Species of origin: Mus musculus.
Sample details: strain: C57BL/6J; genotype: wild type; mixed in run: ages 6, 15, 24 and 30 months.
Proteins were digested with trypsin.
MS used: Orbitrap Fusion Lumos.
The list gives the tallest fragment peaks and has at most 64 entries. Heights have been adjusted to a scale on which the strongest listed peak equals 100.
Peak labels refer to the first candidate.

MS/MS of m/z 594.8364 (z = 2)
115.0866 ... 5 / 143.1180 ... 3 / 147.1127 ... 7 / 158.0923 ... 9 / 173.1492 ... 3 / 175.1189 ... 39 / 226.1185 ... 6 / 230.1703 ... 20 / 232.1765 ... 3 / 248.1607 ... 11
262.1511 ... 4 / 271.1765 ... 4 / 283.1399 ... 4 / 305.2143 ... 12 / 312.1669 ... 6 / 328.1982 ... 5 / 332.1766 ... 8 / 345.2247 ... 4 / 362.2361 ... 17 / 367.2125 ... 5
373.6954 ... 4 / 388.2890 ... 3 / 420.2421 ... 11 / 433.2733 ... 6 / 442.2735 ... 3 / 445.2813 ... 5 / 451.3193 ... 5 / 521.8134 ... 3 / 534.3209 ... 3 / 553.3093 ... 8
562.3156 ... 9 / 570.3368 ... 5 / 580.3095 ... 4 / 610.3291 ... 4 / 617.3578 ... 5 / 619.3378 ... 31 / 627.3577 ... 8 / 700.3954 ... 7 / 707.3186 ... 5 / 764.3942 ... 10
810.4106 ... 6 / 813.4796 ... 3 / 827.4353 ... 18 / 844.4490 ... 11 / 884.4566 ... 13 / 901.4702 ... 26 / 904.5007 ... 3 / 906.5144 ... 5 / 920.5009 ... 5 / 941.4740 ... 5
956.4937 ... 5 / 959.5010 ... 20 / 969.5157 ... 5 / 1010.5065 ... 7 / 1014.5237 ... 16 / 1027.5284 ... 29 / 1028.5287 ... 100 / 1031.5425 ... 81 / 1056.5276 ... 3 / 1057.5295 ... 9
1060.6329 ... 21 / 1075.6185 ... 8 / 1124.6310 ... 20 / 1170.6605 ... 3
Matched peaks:
y(1)-NH3: 158.0923
y(1): 175.1189
y(2)-NH3: 271.1765
internal GPQ: 283.1399
cleaved tag: 305.2143
y(3)-NH3: 328.1982
y(3): 345.2247
b(1): 362.2361
a(3): 534.3209
y(5)-NH3: 553.3093
b(3): 562.3156
y(5): 570.3368
y(6)-NH3: 610.3291
b(4): 619.3378
y(6): 627.3577
y(8)-NH3: 810.4106
y(8): 827.4353
b(6): 844.4490
b(7): 901.4702
Interpretation: (+304.21)-GP(+15.99)SGPQGIR
Conf.: 75%
Alternatives: none